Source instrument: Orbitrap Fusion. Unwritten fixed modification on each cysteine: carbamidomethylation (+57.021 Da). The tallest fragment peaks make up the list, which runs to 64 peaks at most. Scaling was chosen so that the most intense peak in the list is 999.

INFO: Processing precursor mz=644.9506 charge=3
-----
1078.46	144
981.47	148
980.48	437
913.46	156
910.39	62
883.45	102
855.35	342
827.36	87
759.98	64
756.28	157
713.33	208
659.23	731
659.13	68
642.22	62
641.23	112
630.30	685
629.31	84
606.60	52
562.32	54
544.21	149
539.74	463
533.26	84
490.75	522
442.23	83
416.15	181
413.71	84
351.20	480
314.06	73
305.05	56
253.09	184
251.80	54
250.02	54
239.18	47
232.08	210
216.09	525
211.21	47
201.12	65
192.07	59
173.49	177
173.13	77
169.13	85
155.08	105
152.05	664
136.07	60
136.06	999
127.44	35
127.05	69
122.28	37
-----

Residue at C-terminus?
That is arginine (R).

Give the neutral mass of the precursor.
Evaluating 3 × (m/z − 1.00728) gives 1931.830 Da.

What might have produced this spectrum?
DHYQDPVPGIT(+79.97)PSSSSR(+10.01)
Conf.: 99%
Close rivals: n/a

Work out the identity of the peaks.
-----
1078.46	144 [y10]
981.47	148 [?]
980.48	437 [y10-H3PO4]
913.46	156 [?]
910.39	62 [?]
883.45	102 [?]
855.35	342 [b7]
827.36	87 [a7]
759.98	64 [?]
756.28	157 [b6]
713.33	208 [y7-H3PO4]
659.23	731 [b5]
659.13	68 [?]
642.22	62 [?]
641.23	112 [?]
630.30	685 [y6]
629.31	84 [?]
606.60	52 [y16^3+]
562.32	54 [?]
544.21	149 [b4]
539.74	463 [y10^2+]
533.26	84 [?]
490.75	522 [y10-H3PO4^2+]
442.23	83 [?]
416.15	181 [b3]
413.71	84 [y8-H3PO4^2+]
351.20	480 [internal PVPG]
314.06	73 [?]
305.05	56 [?]
253.09	184 [b2]
251.80	54 [?]
250.02	54 [?]
239.18	47 [?]
232.08	210 [?]
216.09	525 [?]
211.21	47 [?]
201.12	65 [?]
192.07	59 [?]
173.49	177 [?]
173.13	77 [?]
169.13	85 [?]
155.08	105 [internal PG]
152.05	664 [?]
136.07	60 [Imm-Y]
136.06	999 [?]
127.44	35 [?]
127.05	69 [b2^2+]
122.28	37 [?]
-----